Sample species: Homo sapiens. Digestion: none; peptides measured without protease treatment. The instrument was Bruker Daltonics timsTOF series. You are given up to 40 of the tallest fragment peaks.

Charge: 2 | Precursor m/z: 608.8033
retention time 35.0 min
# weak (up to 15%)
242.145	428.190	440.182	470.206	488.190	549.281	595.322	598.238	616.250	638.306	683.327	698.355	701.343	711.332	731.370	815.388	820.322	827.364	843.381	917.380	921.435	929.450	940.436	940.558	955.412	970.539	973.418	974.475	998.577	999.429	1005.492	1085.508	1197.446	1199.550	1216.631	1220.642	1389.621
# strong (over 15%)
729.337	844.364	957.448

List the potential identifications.
KENDELDIQL
Match confidence: almost certain, 99%

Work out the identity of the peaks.
242.145 = y_2-18; 598.238 = b_5-18; 616.250 = b_5; 701.343 = a_6; 711.332 = b_6-18; 729.337 = b_6; 844.364 = b_7; 929.450 = a_8; 957.448 = b_8; 1085.508 = b_9

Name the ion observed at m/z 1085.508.
For m/z 1085.508, the assignment is b_9: the first 9 residues (KENDELDIQ), charge 1+.

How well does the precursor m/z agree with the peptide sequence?
The error is -5.1 ppm, given a calculated m/z of 608.8064.

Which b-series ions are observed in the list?
b5, b6, b7, b8 and b9.

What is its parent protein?
Protein diaphanous homolog 2 (DIAPH2, O60879), residues 368 to 377.